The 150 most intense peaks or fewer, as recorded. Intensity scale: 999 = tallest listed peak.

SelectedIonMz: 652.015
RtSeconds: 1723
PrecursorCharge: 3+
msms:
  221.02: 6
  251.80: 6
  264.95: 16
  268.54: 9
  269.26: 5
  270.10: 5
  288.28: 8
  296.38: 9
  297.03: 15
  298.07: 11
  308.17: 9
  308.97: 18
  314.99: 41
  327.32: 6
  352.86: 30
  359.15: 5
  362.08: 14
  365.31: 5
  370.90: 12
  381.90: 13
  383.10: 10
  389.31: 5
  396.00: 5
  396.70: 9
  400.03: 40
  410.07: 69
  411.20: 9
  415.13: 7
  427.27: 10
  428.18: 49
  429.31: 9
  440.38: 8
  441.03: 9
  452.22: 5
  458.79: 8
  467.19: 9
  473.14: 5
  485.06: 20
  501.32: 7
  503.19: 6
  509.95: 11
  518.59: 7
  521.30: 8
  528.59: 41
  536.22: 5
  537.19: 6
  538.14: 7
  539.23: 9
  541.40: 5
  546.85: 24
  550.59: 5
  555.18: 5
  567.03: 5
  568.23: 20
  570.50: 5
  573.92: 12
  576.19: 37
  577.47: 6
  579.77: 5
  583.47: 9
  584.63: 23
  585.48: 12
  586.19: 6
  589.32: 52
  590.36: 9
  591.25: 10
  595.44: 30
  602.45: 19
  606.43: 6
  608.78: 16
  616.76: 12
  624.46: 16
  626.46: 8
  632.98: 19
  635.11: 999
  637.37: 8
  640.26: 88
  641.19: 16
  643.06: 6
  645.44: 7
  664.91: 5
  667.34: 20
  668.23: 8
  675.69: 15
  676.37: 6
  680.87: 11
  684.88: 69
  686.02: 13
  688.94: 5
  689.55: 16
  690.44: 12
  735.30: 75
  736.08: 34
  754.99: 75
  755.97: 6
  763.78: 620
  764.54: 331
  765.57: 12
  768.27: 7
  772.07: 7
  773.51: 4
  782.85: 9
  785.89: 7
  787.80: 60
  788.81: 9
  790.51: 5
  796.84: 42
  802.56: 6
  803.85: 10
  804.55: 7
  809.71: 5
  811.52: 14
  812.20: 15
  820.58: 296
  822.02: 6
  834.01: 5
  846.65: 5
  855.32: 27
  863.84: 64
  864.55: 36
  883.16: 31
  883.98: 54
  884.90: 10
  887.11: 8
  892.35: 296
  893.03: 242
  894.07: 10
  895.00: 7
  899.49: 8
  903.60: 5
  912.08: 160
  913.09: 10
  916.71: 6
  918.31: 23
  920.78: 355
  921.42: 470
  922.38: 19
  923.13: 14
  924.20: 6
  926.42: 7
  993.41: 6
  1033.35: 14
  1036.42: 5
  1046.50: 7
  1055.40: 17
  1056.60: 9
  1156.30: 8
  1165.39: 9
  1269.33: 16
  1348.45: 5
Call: IGGSIGTVTLHNDIVDSQK (high, 99%)
Modifications: none
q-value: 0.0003
Measured neutral mass: 1953.023 Da
Order not fixed by the main ion series: L10-H11, N12-D16, S17-K19
Fragment assignments: 635.11 y11^2; 763.78 y14^2; 921.42 y18^2; 820.58 y15^2; 892.35 y17^2; 912.08 y18-H2O^2; 735.30 y13^2; 754.99 y14-H2O^2; 410.07 b5-H2O; 684.88 y12^2; 863.84 y16^2; 787.80 b16-H2O^2; 428.18 b5; 796.84 b16^2; 314.99 b4; 595.44 y17^3; 918.31 y8; 584.63 y10^2; 485.06 b6; 568.23 b7-H2O; 667.34 b8-H2O; 429.31 b5 iso1; 411.20 b5-H2O iso1; 668.23 b8-H2O iso1

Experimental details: Taxonomy: Akkermansia muciniphila ATCC BAA-835. Recorded for this sample: strain: Muc T (ATCC BAA-835); material: cells; genotype: wild type; medium: basal medium with 0.5% purified mucin; time: 15 h. Protease for the digest: trypsin. Precursors were fragmented using CID; instrument: LTQ Orbitrap. Fragments were measured at unit resolution, so match them within 0.5 m/z.